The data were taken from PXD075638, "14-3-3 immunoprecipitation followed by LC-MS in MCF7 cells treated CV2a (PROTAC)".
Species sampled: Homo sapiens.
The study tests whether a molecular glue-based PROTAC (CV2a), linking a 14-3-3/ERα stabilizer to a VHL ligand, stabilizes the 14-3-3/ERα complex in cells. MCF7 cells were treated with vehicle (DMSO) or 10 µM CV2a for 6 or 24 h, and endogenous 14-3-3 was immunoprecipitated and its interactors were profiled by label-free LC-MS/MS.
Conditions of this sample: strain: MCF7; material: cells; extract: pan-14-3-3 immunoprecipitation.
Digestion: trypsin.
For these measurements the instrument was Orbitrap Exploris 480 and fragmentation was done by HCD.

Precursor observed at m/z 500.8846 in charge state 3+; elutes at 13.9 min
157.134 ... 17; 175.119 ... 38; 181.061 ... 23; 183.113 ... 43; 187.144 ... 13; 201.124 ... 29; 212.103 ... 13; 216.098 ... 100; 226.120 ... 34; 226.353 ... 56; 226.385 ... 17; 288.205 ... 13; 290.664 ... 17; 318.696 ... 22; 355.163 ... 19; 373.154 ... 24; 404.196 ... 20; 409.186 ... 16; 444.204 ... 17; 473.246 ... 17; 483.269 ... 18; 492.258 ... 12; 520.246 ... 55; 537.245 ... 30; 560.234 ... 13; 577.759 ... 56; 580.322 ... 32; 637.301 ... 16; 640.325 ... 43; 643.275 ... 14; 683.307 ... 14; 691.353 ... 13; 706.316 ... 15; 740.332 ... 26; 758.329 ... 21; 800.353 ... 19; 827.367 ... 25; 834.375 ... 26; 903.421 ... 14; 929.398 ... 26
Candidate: SQMPQEC(cam)PVC(cam)HK
Estimated confidence: 0.99
Mods: carbamidomethylation on C7 and carbamidomethylation on C10
Precursor error: +0.0 ppm
Bonds covered: 6 of 11
Protein's organism: Homo sapiens
Measured neutral mass: 1499.632 Da
Order taken from the database: S1-Q2, P4-Q5, P8-V9, C10-K12
Peak annotations:
157.134 ... 17 unassigned; 175.119 ... 38 unassigned; 181.061 ... 23 unassigned; 183.113 ... 43 unassigned; 187.144 ... 13 unassigned; 201.124 ... 29 unassigned; 212.103 ... 13 unassigned; 216.098 ... 100 b2+; 226.120 ... 34 unassigned; 226.353 ... 56 unassigned; 226.385 ... 17 unassigned; 288.205 ... 13 unassigned; 290.664 ... 17 unassigned; 318.696 ... 22 unassigned; 355.163 ... 19 PQE internal; 373.154 ... 24 unassigned; 404.196 ... 20 unassigned; 409.186 ... 16 unassigned; 444.204 ... 17 y3+; 473.246 ... 17 unassigned; 483.269 ... 18 unassigned; 492.258 ... 12 unassigned; 520.246 ... 55 unassigned; 537.245 ... 30 unassigned; 560.234 ... 13 unassigned; 577.759 ... 56 y9++; 580.322 ... 32 unassigned; 637.301 ... 16 unassigned; 640.325 ... 43 y5+; 643.275 ... 14 y10++; 683.307 ... 14 unassigned; 691.353 ... 13 unassigned; 706.316 ... 15 unassigned; 740.332 ... 26 unassigned; 758.329 ... 21 unassigned; 800.353 ... 19 y6+; 827.367 ... 25 unassigned; 834.375 ... 26 unassigned; 903.421 ... 14 unassigned; 929.398 ... 26 y7+